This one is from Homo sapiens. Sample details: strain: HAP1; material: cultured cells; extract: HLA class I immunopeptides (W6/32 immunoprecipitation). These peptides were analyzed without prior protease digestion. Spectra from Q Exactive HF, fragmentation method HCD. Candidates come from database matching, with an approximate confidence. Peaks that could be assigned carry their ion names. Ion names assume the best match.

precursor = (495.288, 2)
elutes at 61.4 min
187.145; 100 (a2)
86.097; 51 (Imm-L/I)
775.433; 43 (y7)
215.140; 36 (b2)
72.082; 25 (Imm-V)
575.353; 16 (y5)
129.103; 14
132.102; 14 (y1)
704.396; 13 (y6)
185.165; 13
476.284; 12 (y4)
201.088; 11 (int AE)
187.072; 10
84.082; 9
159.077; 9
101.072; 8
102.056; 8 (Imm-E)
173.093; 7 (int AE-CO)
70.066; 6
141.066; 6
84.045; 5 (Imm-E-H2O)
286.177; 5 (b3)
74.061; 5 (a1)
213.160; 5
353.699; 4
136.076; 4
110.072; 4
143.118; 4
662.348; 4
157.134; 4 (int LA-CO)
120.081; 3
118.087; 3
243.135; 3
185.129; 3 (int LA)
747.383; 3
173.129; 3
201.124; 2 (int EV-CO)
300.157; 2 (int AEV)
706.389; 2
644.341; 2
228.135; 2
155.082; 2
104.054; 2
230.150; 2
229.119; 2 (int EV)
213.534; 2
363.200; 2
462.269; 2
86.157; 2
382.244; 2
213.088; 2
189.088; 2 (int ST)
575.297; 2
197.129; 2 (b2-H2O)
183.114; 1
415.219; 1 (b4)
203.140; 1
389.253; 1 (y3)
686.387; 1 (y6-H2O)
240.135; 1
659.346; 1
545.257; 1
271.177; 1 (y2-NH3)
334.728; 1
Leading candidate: TLAEVSTRL
Probability: 0.99
Modifications: none
Chemical formula: C42H76N12O15
Calculated mass: 988.5553 Da
Intensity explained: 72%
Source protein: Serine/threonine-protein kinase SIK1 (SIK1, P57059)
Location: 473-481
Observed mass: 988.561 Da
Order not fixed by the main ion series: T1-L2, T7-R8